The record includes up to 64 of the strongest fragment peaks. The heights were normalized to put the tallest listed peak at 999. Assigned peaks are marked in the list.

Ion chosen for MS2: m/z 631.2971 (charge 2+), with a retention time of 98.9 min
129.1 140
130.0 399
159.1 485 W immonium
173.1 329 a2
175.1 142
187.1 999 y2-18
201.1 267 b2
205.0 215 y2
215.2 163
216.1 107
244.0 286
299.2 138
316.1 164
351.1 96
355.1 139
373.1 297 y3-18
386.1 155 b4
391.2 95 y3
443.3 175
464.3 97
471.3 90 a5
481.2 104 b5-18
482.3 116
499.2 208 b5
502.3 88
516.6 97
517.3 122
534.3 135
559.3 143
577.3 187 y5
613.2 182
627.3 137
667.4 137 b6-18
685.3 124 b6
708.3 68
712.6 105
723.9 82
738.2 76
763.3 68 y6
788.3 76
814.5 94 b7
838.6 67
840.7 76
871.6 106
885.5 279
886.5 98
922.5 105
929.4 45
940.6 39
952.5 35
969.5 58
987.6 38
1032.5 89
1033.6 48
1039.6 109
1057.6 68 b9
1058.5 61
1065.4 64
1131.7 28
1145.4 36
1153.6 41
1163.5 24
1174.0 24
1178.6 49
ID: SLGQLWEGWEG (very high)
Precursor error: +1.7 ppm
Bond coverage: 7 of 10
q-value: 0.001
Neutral mass: 1260.580 Da
Residues the ladder does not order: S1-L2, G3-Q4, E10-G11

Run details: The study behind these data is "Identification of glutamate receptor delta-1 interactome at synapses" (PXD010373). Species of origin: Mus musculus. Sample conditions: strain: Swiss; material: brain synaptic membrane fraction; time: postnatal day 15; extract: immunoprecipitation, on-bead tryptic digest. Enzymatic digestion was performed using trypsin. Spectra were recorded on Orbitrap Fusion Lumos using HCD fragmentation. Fragments were measured at unit resolution, so match them within 0.5 m/z.